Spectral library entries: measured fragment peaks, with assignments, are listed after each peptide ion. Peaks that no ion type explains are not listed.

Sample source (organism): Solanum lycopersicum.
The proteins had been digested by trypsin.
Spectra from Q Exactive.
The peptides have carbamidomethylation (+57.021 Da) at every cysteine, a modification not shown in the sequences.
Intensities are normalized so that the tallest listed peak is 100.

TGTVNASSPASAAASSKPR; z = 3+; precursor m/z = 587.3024
(158.092,16) [y1-NH3+]
(159.077,34) [b2+]
(169.097,18) [PA internal]
(186.088,32) [NA internal]
(214.119,31) [VN internal]
(242.113,58) [b3-H2O+]
(256.129,17) [SPA internal]
(260.124,40) [b3+]
(272.171,29) [y2+]
(313.188,17) [SKP internal]
(327.168,9) [PASA internal]
(341.182,19) [b4-H2O+]
(456.210,9) [b5-NH3+]
(487.300,23) [y4+]
(521.787,93) [y11++]
(565.302,32) [y12++]
(574.331,43) [y5+]
(608.817,39) [y13++]
(644.341,28) [y14++]
(645.367,73) [y6+]
(701.356,28) [y15++]
(716.404,67) [y7+]
(787.444,35) [y8+]
(874.474,61) [y9+]
(945.510,29) [y10+]
(1042.563,100) [y11+]
(1129.598,19) [y12+]
(1216.627,16) [y13+]
Certainty: very high